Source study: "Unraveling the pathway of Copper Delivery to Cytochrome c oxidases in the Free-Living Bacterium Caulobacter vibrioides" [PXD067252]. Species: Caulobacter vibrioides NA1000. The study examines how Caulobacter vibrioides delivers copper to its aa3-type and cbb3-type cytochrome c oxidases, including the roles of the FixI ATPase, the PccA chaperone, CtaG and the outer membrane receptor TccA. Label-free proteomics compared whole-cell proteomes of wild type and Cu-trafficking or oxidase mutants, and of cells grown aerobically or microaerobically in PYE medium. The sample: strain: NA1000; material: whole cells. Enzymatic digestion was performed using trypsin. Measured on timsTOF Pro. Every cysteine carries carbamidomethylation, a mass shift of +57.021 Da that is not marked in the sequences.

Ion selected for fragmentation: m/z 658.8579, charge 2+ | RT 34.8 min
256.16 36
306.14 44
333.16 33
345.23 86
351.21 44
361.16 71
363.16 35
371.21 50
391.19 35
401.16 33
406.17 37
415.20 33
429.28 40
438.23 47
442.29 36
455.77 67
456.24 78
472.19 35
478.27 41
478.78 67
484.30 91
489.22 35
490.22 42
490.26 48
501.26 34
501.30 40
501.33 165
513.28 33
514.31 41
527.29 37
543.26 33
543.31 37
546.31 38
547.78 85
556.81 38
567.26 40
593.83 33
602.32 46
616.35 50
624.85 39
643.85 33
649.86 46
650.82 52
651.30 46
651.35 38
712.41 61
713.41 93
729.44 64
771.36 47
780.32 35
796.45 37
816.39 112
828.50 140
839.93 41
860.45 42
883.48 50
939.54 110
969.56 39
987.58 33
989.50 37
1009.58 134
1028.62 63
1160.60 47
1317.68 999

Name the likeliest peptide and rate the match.
ASMAQVLDAVRR [99%]

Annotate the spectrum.
501.33: y_4; 828.50: y_7; 1009.58: y_9-H2O; 816.39: b_8; 939.54: y_8-NH3; 484.30: y_4-NH3; 361.16: b_4; 478.78: y_8^2+; 729.44: y_6; 712.41: y_6-NH3; 616.35: y_5; 649.86: precursor-H2O^2+; 514.31: y_9^2+; 472.19: b_5-NH3; 489.22: b_5; 333.16: a_4

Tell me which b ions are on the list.
b4, b5 and b8.